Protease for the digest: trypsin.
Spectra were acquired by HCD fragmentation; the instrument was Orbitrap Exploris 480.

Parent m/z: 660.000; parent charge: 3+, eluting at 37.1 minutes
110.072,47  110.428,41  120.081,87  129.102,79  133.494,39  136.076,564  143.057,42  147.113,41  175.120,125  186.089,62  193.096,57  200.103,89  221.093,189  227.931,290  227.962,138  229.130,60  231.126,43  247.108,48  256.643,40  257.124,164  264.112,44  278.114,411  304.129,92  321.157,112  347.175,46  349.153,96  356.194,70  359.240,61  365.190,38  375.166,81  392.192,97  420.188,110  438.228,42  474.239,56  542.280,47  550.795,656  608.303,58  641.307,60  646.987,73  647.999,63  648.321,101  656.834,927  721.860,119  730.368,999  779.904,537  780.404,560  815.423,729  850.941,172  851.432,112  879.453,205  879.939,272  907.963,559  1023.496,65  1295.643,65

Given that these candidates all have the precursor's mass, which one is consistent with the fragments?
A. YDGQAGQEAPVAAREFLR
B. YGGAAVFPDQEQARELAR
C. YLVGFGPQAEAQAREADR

Option B.

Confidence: 0.99
Peak annotations: 120.081 immonium F, 136.076 immonium Y, 175.120 y1, 186.089 int GGA, 193.096 a2, 200.103 int QA, 221.093 b2, 229.130 y2-NH3, 257.124 int GGAA, 278.114 b3, 321.157 a4, 349.153 b4, 359.240 y3, 392.192 a5, 420.188 b5, 542.280 y9-NH3^2+, 550.795 y9^2+, 608.303 y10^2+, 648.321 b7-H2O, 656.834 y11^2+, 721.860 y12-NH3^2+, 730.368 y12^2+, 779.904 y13^2+, 780.404 y13^2+ isotope, 815.423 y14^2+, 850.941 y15^2+, 879.453 y16^2+, 907.963 y17^2+, 1295.643 y11-NH3